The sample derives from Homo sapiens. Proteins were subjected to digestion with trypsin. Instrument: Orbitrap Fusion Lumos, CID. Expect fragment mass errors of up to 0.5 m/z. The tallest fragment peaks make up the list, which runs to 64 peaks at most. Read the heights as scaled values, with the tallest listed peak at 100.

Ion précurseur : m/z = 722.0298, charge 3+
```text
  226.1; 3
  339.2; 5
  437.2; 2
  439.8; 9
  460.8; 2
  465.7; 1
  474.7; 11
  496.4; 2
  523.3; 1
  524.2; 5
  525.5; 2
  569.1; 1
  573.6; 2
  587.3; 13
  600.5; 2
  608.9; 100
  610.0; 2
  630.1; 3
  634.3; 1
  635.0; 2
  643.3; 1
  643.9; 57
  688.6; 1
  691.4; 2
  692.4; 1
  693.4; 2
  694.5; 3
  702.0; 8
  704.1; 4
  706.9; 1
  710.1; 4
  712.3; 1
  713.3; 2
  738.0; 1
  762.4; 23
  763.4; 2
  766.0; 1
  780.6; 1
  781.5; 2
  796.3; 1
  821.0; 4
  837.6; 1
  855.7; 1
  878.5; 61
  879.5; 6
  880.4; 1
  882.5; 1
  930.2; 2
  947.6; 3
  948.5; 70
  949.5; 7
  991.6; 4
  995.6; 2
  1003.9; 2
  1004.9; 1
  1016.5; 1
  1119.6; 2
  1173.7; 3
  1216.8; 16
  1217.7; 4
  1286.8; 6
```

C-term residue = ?
Arginine (R)

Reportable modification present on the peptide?
Yes. To be listed: a TMT 6/10/11-plex tag on the N-terminus.

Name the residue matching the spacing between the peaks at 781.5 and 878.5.
Here the gap is 97.0, a match for proline (P) with its residue mass of 97.1.

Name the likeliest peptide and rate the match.
[TMT6plex]-STSEGAWPQLPSGLSMMR (prob. 99%)

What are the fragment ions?
437.2 y3; 439.8 y8^2; 474.7 b7^2; 496.4 y9^2; 524.2 y4; 587.3 b9^2; 608.9 y11^2; 635.0 b10-18^2; 643.9 b10^2; 694.5 y6; 702.0 y12^2; 762.4 b6; 781.5 y7; 821.0 b14^2; 878.5 y8; 879.5 y8 M+1; 930.2 b16^2; 948.5 b7; 949.5 b7 M+1; 991.6 y9; 1173.7 b9; 1216.8 y11; 1217.7 y11 M+1; 1286.8 b10